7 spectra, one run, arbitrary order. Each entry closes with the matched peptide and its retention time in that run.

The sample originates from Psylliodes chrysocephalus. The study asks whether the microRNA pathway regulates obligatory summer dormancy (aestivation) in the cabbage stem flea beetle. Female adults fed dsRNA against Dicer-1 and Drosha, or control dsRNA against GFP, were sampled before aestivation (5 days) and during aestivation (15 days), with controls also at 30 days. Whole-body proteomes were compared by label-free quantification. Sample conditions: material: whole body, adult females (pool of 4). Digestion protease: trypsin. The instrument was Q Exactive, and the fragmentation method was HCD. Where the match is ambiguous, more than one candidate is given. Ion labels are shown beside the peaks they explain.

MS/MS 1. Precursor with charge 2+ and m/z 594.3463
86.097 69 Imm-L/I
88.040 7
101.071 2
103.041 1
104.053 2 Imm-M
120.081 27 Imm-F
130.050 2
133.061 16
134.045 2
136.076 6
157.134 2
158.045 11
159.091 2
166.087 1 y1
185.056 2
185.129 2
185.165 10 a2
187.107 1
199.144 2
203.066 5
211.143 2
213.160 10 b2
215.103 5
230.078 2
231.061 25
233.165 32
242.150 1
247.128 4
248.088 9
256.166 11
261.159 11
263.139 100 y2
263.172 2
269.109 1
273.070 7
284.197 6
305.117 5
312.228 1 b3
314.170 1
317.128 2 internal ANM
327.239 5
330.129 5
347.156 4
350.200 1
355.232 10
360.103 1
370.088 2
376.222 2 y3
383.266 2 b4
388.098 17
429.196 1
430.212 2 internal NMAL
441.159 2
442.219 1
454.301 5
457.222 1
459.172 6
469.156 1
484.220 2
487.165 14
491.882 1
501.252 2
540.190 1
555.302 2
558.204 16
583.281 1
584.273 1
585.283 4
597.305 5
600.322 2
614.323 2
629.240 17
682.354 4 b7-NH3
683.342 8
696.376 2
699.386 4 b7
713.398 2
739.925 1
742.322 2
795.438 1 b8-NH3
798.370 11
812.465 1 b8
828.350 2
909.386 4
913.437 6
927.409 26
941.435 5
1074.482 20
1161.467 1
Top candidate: LVVANMALLPF
Est. probability: 99%
Close rivals: none
Elution time: 90.2 minutes

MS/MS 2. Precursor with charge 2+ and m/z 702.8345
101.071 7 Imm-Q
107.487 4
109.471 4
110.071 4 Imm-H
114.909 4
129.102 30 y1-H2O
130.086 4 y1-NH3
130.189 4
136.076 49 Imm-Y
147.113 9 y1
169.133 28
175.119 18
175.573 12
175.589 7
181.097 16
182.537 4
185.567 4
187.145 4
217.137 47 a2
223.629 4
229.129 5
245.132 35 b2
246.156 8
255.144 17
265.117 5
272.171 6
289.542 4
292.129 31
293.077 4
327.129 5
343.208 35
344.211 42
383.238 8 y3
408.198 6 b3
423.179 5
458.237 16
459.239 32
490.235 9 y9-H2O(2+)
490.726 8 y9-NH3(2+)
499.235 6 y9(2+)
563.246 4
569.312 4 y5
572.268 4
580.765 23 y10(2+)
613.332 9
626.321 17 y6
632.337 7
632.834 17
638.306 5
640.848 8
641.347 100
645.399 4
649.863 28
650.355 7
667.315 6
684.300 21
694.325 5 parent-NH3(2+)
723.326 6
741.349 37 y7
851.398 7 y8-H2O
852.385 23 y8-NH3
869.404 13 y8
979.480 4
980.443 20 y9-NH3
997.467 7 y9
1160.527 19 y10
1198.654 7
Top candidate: LMYQQN(deam)GADHVK
Est. probability: 99%
Close rivals: none
Elution time: 17.9 minutes

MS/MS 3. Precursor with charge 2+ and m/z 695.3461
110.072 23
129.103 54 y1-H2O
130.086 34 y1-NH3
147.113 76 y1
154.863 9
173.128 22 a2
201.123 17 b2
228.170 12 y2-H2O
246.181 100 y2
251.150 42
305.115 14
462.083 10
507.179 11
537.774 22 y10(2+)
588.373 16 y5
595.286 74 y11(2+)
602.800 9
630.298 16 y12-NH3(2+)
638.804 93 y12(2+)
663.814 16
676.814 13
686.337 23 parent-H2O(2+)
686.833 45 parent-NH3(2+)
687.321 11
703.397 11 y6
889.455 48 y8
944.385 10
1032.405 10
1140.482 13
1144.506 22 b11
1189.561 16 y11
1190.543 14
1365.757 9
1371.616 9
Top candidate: LSN(deam)GQGEDVKDVK
Est. probability: 98%
Close rivals: none
Elution time: 15.1 minutes

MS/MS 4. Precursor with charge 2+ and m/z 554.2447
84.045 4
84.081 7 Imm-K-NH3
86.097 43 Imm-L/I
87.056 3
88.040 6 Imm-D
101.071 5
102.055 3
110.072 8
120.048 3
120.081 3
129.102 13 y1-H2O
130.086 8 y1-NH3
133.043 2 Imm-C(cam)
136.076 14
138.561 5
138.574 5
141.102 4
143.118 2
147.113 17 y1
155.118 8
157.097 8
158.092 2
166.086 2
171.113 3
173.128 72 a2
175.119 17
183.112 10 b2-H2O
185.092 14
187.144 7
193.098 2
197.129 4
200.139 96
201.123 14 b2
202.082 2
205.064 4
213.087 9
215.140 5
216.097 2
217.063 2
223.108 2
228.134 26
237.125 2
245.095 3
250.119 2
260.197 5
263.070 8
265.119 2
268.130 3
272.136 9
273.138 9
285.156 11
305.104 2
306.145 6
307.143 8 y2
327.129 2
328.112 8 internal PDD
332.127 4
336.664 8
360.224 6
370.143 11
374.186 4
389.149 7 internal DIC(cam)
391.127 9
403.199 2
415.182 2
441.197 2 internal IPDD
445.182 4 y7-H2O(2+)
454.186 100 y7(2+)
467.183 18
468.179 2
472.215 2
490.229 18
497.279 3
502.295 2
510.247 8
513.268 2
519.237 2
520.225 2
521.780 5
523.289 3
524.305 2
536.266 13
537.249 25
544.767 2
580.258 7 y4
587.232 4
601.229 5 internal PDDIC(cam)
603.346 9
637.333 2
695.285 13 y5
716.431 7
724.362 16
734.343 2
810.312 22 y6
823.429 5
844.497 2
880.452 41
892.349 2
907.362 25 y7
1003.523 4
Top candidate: SIPDDIC(cam)C(cam)K
Est. probability: 99%
Close rivals: none
Elution time: 23.3 minutes

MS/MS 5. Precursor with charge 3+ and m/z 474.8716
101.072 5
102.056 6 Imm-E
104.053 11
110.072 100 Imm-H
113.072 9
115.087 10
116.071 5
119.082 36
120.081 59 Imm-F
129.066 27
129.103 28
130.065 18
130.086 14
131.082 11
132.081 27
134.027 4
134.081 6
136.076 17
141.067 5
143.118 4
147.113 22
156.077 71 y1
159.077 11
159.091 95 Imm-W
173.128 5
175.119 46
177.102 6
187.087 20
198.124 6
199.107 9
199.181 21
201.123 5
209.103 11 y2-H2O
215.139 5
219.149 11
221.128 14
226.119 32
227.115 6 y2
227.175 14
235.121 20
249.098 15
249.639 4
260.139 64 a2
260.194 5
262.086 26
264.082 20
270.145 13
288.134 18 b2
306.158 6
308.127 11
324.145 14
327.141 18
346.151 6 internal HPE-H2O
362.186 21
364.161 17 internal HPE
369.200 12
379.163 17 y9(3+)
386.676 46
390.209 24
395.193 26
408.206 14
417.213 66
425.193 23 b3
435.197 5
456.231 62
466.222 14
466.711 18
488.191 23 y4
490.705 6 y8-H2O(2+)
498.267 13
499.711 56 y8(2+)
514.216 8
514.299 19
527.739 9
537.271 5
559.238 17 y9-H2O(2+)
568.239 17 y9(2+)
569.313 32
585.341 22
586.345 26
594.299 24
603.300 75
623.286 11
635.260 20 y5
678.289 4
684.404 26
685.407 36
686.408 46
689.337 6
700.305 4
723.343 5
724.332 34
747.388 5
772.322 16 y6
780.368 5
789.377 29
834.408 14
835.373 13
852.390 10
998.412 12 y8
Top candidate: TWHPEHFTC(cam)AH
Est. probability: 99%
Close rivals: none
Elution time: 19.3 minutes

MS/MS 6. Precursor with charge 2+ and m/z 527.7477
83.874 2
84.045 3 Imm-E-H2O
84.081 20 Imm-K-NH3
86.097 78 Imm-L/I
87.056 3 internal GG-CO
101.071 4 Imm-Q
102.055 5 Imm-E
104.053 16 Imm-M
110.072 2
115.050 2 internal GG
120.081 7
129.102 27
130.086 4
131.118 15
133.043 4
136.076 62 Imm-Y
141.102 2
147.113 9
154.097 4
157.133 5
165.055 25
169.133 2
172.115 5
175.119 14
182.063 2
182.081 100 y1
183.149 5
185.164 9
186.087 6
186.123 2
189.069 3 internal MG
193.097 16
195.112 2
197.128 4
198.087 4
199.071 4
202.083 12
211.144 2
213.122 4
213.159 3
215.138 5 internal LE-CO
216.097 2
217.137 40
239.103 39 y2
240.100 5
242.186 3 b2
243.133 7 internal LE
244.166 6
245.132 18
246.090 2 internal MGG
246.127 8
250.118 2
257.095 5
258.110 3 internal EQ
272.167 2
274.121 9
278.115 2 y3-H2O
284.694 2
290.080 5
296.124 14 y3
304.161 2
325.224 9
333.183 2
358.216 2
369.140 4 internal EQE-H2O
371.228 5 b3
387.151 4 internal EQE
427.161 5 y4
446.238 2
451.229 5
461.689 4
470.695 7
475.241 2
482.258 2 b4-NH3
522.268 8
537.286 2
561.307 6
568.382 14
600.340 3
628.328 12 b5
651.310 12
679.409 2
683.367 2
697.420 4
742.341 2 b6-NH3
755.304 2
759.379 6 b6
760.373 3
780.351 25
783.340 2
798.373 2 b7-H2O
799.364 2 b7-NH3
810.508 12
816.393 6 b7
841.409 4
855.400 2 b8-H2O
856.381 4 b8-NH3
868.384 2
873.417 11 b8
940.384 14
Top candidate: KLEQEMGGY
Est. probability: 99%
Close rivals: none
Elution time: 22.7 minutes

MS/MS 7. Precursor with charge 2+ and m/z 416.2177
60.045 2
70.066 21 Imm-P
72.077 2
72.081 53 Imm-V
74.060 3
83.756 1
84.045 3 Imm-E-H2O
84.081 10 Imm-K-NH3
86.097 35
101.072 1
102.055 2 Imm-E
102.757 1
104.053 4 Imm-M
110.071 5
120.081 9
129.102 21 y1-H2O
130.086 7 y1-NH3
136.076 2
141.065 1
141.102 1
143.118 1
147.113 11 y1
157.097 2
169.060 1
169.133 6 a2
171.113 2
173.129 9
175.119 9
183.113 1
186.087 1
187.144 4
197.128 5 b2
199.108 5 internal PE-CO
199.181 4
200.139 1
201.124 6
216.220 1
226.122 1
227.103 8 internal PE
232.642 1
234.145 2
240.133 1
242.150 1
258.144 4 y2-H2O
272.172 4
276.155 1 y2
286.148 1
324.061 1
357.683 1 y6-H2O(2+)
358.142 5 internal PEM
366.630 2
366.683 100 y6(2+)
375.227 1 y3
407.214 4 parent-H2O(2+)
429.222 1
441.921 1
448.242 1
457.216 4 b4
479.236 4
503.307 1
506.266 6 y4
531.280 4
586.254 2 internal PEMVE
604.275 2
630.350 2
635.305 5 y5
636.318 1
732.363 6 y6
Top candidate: VPEMVEK
Est. probability: 99%
Close rivals: none
Elution time: 17.8 minutes